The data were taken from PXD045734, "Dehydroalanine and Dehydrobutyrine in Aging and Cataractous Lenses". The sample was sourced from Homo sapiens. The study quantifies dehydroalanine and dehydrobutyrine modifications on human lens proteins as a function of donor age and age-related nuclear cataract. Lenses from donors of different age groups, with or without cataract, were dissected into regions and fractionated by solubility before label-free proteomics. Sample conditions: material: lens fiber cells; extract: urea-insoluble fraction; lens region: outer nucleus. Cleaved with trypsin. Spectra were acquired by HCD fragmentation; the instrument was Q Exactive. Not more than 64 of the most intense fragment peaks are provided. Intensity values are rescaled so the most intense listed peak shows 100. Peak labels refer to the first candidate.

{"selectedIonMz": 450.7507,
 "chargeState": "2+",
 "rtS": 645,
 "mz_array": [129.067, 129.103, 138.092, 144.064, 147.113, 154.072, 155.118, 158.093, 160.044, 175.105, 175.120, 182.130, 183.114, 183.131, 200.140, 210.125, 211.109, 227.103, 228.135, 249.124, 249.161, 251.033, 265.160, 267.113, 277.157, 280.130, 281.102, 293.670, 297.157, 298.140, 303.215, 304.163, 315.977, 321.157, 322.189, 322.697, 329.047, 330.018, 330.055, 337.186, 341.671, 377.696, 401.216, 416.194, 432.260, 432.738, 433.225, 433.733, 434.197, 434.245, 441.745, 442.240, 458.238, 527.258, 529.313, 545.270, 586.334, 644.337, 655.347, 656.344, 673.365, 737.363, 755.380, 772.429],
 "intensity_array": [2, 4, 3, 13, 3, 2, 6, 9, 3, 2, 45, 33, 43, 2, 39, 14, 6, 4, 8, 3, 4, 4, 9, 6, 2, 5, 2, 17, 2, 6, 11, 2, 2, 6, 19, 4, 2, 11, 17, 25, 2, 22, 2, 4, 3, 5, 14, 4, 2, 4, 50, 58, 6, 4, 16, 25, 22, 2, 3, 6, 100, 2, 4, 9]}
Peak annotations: y1 +R 175.12, y3 +EP 401.22, y4 +K 529.31, y4^2 265.16, y5 +G 586.33, y5^2 293.67, y6 +S 673.37, y6^2 337.19, y7 +V 772.43, b1 +[Carbamidomethyl]-A 129.07, b2 +V 228.14, y1-17 158.09, y6-17 656.34, b2-18 210.13, b3-18 297.16, a2 200.14, p-18^2 441.75, p-17^2 442.24, EP internal 227.10
Candidate peptides:
1. [Carbamidomethyl]-AVSGKEPR [70%]
2. [Carbamidomethyl]-AVSGKPER [10%]